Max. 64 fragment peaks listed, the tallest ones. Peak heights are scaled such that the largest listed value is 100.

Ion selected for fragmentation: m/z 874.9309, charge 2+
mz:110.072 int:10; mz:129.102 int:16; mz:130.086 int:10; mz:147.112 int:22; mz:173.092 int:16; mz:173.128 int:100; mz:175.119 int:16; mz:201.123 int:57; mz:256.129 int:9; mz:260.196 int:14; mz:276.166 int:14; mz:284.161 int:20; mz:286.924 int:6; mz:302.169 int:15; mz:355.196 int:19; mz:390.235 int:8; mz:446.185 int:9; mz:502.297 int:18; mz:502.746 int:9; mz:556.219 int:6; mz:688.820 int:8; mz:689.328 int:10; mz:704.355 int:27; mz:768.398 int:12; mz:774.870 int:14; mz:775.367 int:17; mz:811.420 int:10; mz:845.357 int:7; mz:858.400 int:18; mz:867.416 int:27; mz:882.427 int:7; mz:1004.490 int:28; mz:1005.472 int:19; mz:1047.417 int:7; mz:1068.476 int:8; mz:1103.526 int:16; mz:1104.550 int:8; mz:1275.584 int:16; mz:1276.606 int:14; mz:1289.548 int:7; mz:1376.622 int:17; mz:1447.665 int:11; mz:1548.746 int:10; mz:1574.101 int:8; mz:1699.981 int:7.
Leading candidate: TVTATGDVHYSDNQIK
Probability correct: 99%
Competing matches: n/a
Modified residues: none; Molecular formula: C74H117N21O28; Calculated monoisotopic mass: 1747.8377 Da; Mass error: +5.5 ppm; Intensity explained: 71%; Bonds covered: 10 of 15; Observed mass: 1747.847 Da
Identified fragments: imm. H at 110.072 | y1-H2O at 129.102 | y1-NH3 at 130.086 | y1 at 147.112 | internal-TA at 173.092 | a2 at 173.128 | b2 at 201.123 | y2 at 260.196 | b3-H2O at 284.161 | b3 at 302.169 | b4-H2O at 355.196 | y4 at 502.297 | y8(2+) at 502.746 | y12(2+) at 688.820 | y12(2+)+i at 689.328 | y6 at 704.355 | y14(2+) at 774.870 | y14(2+)+i at 775.367 | y7 at 867.416 | b9 at 882.427 | y8 at 1004.490 | y11 at 1275.584 | y12 at 1376.622 | y13 at 1447.665 | y14 at 1548.746

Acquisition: The digestion used trypsin. Which instrument and fragmentation? Q Exactive and HCD.